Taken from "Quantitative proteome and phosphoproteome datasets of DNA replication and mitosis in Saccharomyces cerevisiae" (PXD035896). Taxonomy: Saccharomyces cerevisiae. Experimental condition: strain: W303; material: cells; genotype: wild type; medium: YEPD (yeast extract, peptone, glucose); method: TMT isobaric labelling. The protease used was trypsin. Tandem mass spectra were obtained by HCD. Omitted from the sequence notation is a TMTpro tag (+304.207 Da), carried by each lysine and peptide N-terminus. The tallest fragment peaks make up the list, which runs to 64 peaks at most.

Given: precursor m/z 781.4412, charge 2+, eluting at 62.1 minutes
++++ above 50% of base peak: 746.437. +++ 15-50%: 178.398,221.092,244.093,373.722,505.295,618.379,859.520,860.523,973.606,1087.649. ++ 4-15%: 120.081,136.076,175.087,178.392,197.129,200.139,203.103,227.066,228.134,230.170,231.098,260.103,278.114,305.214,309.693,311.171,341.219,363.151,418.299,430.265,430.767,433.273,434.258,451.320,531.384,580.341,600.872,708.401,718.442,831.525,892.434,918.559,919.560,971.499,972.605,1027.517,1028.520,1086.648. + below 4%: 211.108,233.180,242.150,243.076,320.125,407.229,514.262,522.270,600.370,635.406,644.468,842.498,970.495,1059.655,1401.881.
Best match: EALQILNLTEN
How sure: 0.99
Also possible: none
Mods: only the fixed ones
Chemical formula: C62[13C]7H117N15[15N]2O23
Source protein: Mitochondrial import inner membrane translocase subunit TIM14 (PAM18, Q07914)
Residues: 112-122
Species: Saccharomyces cerevisiae
Precursor neutral mass: 1560.868 Da
Termini: one end was not made by the enzyme
Order taken from the database: T9-N11
Assigned peaks: b4 746.437; b5 859.520; b3 618.379; b2 505.295; y2-H2O 244.093; b6 972.605; b1 434.258; b7 1086.648; a4 718.442; tag ion 305.214; int ILN 341.219; y3 363.151; a5 831.525; b3-H2O 600.370; b5-NH3 842.498